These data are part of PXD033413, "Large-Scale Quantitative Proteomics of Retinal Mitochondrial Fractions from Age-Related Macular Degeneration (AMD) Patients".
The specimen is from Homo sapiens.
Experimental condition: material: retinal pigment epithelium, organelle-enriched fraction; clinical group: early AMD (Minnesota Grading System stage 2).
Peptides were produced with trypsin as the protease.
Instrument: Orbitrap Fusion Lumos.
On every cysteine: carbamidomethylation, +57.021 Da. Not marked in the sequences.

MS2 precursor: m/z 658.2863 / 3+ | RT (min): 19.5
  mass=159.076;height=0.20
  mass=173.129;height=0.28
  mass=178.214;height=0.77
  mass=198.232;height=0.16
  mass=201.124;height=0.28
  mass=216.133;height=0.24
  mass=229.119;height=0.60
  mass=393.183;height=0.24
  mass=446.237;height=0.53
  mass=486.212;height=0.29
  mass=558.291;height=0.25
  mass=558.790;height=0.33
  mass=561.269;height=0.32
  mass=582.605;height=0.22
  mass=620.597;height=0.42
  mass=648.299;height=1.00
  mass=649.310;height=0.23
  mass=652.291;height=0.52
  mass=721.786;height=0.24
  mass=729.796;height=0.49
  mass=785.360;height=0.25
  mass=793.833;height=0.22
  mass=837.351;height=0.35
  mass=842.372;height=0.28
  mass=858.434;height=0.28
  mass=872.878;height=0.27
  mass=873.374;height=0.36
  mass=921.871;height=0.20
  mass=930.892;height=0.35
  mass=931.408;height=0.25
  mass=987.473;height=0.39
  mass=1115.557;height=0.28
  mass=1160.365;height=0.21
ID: IDASKNEEDEGHSN(+0.98)SSPR
Confidence: confident, 99%
Molecular formula: C77H121N25O36
Theoretical neutral mass: 1971.8406 Da
Precursor mass error: -1.8 ppm
Share of listed intensity explained: 63%
Cleavages seen: 11 of 17
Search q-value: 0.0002
Protein: Heterogeneous nuclear ribonucleoprotein D0 (HNRNPD, Q14103)
Neutral mass: 1971.837 Da
Order not shown by the fragments: N6-D9, S15-R18
Interpreted peaks:
- 446.24: y(4)
- 561.27: y(5)
- 648.30: y(6)
- 785.36: y(7)
- 393.18: y(7)(2+)
- 842.37: y(8)
- 486.21: y(9)(2+)
- 729.80: y(13)(2+)
- 793.83: y(14)(2+)
- 837.35: y(15)(2+)
- 872.88: y(16)(2+)
- 620.60: y(17)(3+)
- 229.12: b(2)
- 921.87: y(17)-17(2+)
- 201.12: a(2)
- 652.29: parent-18(3+)
- 159.08: internal AS
- 216.13: internal SK
- 873.37: y(16)(2+) isotope